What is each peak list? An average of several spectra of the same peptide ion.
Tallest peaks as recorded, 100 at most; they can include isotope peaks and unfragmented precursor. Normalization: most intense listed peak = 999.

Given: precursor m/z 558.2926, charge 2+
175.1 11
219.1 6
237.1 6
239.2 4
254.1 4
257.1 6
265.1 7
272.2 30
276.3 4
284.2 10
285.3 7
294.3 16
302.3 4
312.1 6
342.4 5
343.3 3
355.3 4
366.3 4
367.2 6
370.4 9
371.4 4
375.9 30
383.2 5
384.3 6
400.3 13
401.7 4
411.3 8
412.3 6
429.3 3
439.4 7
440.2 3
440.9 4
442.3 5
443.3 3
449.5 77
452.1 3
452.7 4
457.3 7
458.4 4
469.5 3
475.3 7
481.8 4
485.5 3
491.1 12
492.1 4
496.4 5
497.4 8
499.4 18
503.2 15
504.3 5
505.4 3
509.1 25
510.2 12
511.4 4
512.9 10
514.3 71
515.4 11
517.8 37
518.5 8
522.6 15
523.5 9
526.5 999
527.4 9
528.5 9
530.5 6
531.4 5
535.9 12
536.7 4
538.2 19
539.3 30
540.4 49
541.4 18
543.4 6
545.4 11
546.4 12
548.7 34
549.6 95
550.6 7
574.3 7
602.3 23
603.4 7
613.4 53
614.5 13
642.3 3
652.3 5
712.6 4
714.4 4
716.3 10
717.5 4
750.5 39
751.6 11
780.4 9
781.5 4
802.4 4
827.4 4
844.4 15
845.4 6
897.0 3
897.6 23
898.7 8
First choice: AM[Oxidation]FHVNKPR
P(correct): 99%
Other contenders: none
Modified residues: oxidation on M2
Theoretical neutral mass: 1114.5706 Da
Backbone bonds with an ion: 5 of 8
Protein's organism: Rattus norvegicus
Explained peaks: 549.6 parent-H2O++, 449.5 y7++, 514.3 y4, 613.4 y5, 750.5 y6, 375.9 y6++, 272.2 y2, 897.6 y7, 602.3 b5, 614.5 y5 iso1, 515.4 y4 iso1, 751.6 y6 iso1, 898.7 y7 iso1, 603.4 b5 iso1

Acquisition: In terms of species, the sample is from Rattus norvegicus. Fragmented using CID. Fragment tolerance: 0.5 m/z.